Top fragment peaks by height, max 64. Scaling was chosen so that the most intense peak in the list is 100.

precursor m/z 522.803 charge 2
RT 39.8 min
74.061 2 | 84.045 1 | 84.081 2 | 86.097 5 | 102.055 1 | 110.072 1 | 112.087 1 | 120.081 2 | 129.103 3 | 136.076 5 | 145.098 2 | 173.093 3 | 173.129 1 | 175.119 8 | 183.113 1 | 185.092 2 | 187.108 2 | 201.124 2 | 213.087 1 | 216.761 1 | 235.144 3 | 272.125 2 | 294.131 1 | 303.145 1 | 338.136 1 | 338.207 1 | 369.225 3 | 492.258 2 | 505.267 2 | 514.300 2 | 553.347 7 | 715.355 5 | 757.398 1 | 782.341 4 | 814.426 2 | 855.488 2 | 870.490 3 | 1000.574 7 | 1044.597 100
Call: TAYRPPALR
Certainty: good, 95%
Modified residues: none; Intensity explained: 72%; Cleavages seen: 4 of 8; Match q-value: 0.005; Order not fixed by the main ion series: T1-A2, Y3-R4, P5-A7
Ion assignments: 74.061 -> a1 | 86.097 -> immonium L/I | 112.087 -> immonium R-NH3 | 136.076 -> immonium Y | 145.098 -> a2 | 173.093 -> b2 | 175.119 -> y1 | 492.258 -> b4 | 553.347 -> y5 | 757.398 -> b7 | 855.488 -> y7-NH3 | 870.490 -> b8 | 1044.597 -> p

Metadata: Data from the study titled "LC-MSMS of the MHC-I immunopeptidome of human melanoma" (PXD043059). Taxonomy: Homo sapiens. Recorded for this sample: extract: MHC class I immunoprecipitated peptides. The workflow contained no protease digestion step. MS instrument: orbitrap.